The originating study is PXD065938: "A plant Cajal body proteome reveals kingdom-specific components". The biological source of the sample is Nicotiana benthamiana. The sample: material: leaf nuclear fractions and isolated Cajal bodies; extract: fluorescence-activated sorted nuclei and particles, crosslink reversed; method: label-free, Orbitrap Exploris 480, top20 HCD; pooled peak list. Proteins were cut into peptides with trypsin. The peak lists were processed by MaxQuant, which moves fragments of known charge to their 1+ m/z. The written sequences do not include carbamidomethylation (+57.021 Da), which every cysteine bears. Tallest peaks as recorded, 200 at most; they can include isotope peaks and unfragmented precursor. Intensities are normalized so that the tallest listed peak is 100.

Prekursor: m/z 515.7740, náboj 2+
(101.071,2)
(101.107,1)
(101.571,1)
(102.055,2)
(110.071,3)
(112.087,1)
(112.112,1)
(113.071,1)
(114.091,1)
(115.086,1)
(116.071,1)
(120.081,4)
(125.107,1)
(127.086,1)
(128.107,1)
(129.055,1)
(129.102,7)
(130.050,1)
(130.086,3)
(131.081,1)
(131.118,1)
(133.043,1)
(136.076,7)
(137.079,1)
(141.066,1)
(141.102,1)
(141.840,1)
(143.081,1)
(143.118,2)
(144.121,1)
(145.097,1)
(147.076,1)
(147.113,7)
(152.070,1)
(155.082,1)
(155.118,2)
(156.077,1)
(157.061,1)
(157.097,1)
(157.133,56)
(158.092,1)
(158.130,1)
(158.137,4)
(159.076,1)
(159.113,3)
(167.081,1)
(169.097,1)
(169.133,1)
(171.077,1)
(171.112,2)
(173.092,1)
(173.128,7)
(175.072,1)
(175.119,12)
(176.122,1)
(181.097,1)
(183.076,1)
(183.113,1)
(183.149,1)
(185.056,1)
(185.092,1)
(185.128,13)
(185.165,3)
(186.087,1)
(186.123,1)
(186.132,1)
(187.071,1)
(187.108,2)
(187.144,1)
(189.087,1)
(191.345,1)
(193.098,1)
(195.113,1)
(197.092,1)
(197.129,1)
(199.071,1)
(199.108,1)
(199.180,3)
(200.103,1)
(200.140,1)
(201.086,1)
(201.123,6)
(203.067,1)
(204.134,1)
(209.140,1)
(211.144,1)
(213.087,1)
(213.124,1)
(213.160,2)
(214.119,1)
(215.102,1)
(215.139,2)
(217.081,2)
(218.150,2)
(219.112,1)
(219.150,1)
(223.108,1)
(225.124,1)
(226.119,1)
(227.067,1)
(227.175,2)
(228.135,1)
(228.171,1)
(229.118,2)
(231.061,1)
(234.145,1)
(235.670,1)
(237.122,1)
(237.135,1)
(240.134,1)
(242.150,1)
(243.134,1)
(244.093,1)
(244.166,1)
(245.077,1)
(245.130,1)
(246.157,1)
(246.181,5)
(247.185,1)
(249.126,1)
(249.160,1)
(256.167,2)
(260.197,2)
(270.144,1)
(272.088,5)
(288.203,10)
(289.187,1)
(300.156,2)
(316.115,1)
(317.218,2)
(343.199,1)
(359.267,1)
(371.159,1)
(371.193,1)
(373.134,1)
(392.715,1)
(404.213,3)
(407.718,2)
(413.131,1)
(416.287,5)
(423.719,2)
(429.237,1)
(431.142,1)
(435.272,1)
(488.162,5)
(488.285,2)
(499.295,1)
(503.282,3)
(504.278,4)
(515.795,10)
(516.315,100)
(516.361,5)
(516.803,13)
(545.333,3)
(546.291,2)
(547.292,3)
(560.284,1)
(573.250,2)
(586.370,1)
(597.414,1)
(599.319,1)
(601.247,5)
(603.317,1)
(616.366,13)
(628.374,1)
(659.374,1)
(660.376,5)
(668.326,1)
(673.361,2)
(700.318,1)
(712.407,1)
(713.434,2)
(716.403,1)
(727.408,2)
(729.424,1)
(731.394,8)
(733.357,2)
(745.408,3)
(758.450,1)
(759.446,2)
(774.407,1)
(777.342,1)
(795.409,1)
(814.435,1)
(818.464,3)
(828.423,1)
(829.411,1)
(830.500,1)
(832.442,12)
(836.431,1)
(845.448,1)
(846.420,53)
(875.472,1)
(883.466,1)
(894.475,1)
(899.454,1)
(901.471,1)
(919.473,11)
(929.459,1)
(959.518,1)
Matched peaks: 147.113 y1 +K, 246.181 y2 +V, 359.267 y3 +I, 416.287 y4 +G, 545.333 y5 +E, 616.366 y6 +A, 731.394 y7 +D, 846.420 y8 +D, 423.719 y8++, 185.128 b2 +AI, 300.156 b3 +D, 129.102 y1-H2O, 130.086 y1-NH3, 228.171 y2-H2O, 157.133 a2, 143.118 internal-GI-CO, 159.076 internal-DA-CO, 171.112 internal-GI, 173.092 internal-AE-CO, 183.076 internal-AE-H2O, 185.165 internal-IV-CO, 187.071 internal-DA, 201.086 internal-AE, 201.123 internal-ID-CO, 203.067 internal-DD-CO, 213.160 internal-IV, 229.118 internal-ID, 231.061 internal-DD, 316.115 internal-DAE, 371.193 internal-AEGI, 373.134 internal-DAEG, 431.142 internal-DDAE, 101.107 imm(K), 102.055 imm(E), 144.121 internal-GI-CO M+1, 158.137 a2 M+1, 247.185 y2 M+1
First choice: AIDDAEGIVK 60% or AIDDAEGLVK 35%
The sequence fits with Ile and with Leu.
Observed mass: 1029.533 Da